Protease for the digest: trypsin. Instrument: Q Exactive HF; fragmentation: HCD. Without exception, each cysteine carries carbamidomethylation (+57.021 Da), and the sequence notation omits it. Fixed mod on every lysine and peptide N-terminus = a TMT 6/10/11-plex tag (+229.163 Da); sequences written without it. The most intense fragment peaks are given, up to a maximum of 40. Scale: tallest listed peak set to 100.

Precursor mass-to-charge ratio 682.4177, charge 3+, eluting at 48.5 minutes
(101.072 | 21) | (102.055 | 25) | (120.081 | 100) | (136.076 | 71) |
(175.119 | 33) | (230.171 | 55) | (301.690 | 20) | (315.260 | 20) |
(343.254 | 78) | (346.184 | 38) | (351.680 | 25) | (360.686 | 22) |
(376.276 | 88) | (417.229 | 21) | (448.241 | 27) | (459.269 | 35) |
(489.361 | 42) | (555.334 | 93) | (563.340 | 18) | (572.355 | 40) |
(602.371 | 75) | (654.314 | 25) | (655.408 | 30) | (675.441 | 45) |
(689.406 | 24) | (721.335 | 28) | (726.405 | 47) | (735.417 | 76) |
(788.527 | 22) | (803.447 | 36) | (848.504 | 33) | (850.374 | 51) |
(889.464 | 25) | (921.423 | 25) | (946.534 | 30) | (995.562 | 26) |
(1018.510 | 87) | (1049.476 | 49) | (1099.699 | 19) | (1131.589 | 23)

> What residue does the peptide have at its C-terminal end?
Lysine, i.e. K.

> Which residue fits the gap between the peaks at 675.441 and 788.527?
Gap 113.086: leucine or isoleucine (L/I), residue mass 113.084.

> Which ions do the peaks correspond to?
mz,ion
230.171,tag ion
351.680,b4-H2O++
360.686,b4++
376.276,y1+
417.229,b5++
489.361,y2+
675.441,y3+
788.527,y4+
946.534,b6+

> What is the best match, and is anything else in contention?
HDHTLIPTILWLK
Reliability: secure, 99%